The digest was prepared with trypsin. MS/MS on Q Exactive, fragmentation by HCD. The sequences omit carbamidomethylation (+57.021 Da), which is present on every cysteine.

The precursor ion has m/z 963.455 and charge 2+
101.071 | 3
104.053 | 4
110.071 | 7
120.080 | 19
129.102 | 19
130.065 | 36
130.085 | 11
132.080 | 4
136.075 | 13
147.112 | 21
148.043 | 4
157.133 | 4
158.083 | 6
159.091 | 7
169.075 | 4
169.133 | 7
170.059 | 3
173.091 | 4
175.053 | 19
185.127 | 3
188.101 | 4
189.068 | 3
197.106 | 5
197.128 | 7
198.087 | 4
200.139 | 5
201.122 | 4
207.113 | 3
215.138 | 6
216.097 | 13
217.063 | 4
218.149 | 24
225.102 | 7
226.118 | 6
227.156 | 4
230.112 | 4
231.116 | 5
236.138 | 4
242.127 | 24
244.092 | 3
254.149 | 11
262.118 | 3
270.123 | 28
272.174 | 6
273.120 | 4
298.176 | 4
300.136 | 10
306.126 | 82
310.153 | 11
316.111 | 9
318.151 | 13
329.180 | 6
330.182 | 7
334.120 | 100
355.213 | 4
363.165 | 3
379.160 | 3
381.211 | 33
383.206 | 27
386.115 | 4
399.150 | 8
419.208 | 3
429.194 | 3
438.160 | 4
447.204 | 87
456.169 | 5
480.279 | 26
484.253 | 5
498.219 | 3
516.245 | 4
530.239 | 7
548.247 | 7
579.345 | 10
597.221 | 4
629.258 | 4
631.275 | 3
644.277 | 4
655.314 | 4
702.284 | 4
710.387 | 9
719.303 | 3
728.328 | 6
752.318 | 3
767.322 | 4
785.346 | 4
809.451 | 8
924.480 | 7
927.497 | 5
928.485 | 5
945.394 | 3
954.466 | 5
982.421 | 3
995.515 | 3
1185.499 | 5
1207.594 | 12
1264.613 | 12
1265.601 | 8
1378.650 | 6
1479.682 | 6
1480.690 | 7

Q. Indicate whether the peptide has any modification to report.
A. Yes - oxidation on M1.

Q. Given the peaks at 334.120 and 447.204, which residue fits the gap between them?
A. The step is 113.084; leucine or isoleucine (L/I) has residue mass 113.084 and matches it.

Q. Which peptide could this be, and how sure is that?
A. M(+15.99)WITNGPDADVMVVYAK (0.99)

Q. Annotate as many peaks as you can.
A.
104.053 imm(M)
129.102 y1-H2O+
130.085 y1-NH3+
136.075 imm(Y)
147.112 y1+
159.091 imm(W)
188.101 internal TN-CO
197.128 internal IT-H2O
198.087 internal TN-H2O
200.139 y2-H2O+
201.122 y2-NH3+
215.138 internal IT
216.097 internal TN
218.149 y2+
231.116 internal VM
270.123 b2-CH4SO+
273.120 internal TNG
306.126 a2+
316.111 b2-H2O+
329.180 internal ITN
330.182 internal VMV
334.120 b2+
381.211 y3+
383.206 b3-CH4SO+
399.150 internal PDAD
419.208 a3+
429.194 b3-H2O+
447.204 b3+
480.279 y4+
484.253 b4-CH4SO+
498.219 internal PDADV
530.239 b4-H2O+
548.247 b4+
579.345 y5+
629.258 internal PDADVM
644.277 b5-H2O+
655.314 b6-CH4SO+
702.284 b6-NH3+
710.387 y6+
809.451 y7+
924.480 y8+
995.515 y9+
1207.594 y11+
1264.613 y12+
1378.650 y13+

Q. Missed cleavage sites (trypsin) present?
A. No missed sites.

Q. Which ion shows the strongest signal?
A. The signal at m/z 334.120 is annotated b2+: the first 2 residues (MW), charge 1+.

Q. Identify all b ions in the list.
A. b2, b3 and b4.

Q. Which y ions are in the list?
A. y1, y2, y3, y4, y5, y6, y7, y8, y9, y11, y12 and y13.